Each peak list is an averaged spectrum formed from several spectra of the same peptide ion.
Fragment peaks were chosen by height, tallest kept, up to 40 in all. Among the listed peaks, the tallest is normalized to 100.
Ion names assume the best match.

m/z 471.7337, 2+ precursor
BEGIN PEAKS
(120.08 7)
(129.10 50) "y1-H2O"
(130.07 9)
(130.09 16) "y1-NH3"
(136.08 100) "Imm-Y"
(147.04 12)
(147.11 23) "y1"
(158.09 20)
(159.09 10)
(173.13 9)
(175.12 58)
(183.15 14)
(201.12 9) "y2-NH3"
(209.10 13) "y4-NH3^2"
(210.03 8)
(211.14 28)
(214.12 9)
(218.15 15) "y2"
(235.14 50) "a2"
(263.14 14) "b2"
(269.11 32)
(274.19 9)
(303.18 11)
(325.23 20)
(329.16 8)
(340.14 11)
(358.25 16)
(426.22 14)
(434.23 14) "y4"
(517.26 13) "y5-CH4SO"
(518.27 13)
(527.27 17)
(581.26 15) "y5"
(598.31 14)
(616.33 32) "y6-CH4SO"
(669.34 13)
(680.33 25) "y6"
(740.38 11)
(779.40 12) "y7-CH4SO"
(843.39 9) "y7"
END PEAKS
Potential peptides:
1. VYVM[Oxidation]SEAK: 0.99
Modifications: oxidation on M4
Molecular formula: C41H67N9O14S
Calculated monoisotopic mass: 941.4528 Da
Intensity explained: 53%
Source protein: Multidrug efflux pump subunit AcrB (acrB, P31224)

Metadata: The sample comes from Escherichia coli. Precursors were fragmented using HCD.